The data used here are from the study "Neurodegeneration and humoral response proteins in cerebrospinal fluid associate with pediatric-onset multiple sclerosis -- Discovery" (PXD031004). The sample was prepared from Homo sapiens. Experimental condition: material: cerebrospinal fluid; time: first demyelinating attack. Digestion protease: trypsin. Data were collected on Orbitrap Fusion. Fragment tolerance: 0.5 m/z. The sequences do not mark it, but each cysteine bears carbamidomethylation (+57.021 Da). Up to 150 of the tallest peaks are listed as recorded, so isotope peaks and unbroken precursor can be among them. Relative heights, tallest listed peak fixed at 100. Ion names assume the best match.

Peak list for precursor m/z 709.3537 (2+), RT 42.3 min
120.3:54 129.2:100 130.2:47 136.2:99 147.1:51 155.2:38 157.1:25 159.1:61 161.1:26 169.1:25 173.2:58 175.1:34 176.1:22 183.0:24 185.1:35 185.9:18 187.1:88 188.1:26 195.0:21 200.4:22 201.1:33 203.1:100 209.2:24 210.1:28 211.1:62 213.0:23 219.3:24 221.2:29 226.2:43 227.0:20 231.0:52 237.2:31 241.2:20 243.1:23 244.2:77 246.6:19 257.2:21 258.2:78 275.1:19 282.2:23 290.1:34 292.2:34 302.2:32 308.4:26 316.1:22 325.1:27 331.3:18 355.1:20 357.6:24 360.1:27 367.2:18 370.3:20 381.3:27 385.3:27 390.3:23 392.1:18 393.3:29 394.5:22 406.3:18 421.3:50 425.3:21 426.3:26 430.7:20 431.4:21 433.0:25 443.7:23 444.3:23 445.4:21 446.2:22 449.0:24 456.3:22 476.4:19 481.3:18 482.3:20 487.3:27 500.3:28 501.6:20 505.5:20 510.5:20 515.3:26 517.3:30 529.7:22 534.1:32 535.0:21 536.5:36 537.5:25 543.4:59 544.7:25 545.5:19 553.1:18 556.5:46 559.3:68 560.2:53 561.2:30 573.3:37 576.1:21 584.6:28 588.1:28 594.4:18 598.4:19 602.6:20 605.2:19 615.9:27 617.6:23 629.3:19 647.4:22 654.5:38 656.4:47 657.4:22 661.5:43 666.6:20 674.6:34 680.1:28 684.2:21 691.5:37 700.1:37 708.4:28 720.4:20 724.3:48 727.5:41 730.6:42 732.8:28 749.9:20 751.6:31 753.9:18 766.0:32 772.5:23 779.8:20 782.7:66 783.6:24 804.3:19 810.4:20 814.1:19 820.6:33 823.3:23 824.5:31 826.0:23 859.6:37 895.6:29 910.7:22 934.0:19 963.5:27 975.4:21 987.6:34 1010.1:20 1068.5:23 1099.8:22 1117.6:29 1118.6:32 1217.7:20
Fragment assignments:
161.1	y2
258.2	y3
543.4	y5
656.4	y6
727.5	y7
987.6	y9
1217.7	y11
201.1	b2
302.2	b3
691.5	b6
173.2	a2
657.4	y6 isotope
Plausible peptides: {"SLTEEMALREPAA": 0.90}
Modified residues: none; Elemental formula: C59H100N16O22S; Mass error: +0.7 ppm; Share of listed intensity explained: 11%; Bond coverage: 8 of 12; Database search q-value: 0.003; Protein: Dickkopf-related protein 3 (DKK3, Q9UBP4); Measured neutral mass: 1416.693 Da; Residues the ladder does not order: S1-L2, E5-M6, R9-E10